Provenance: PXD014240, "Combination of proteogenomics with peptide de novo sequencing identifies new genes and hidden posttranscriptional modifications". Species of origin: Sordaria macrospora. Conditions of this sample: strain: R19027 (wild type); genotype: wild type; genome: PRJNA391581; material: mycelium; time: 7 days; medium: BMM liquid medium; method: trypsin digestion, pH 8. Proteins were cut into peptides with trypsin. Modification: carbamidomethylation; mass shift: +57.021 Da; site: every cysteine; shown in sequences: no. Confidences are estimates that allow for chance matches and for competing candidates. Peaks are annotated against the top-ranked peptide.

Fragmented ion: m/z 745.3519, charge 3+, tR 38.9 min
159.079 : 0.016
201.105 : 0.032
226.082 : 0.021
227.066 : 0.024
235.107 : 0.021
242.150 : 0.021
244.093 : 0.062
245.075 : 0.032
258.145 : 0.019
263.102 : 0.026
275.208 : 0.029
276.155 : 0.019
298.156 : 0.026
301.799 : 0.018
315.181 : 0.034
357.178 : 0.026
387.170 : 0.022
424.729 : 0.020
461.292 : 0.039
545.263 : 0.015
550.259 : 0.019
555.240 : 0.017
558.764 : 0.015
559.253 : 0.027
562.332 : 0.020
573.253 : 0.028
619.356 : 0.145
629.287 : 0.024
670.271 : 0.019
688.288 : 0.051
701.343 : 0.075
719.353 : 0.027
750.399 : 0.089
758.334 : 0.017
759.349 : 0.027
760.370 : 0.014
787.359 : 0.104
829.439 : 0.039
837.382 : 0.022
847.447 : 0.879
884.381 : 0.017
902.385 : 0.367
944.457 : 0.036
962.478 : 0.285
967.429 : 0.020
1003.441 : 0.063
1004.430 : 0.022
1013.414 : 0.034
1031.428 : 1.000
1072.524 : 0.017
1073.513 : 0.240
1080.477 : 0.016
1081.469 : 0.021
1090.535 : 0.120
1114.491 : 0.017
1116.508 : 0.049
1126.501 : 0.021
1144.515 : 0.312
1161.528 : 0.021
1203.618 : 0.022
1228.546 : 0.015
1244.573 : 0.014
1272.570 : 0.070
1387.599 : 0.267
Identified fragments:
  227.066 internal DE-18
  242.150 internal IQ
  244.093 internal QD
  245.075 internal DE
  275.208 y2
  315.181 internal WK
  357.178 internal IQD
  387.170 internal PMGT
  461.292 y3
  559.253 b5
  562.332 y4
  573.253 internal PMGTW
  619.356 y5
  688.288 b6
  701.343 internal PMGTWK
  750.399 y6
  787.359 b7
  829.439 y7-18
  847.447 y7
  884.381 b8-18
  902.385 b8
  962.478 y8
  1013.414 b9-18
  1031.428 b9
  1072.524 y9-18
  1073.513 y9-17
  1090.535 y9
  1126.501 b10-18
  1144.515 b10
  1203.618 y10
  1244.573 a11
  1272.570 b11
  1387.599 b12
Rank 1: SGEEREVDEIQDPMGTWKK
Confidence in the match: near certain
Modified residues: none
Calculated mass: 2233.0321 Da
Intensity explained: 86%
Bond coverage: 13 of 18
Measured neutral mass: 2233.034 Da
Stretches of unproven order: S1-R5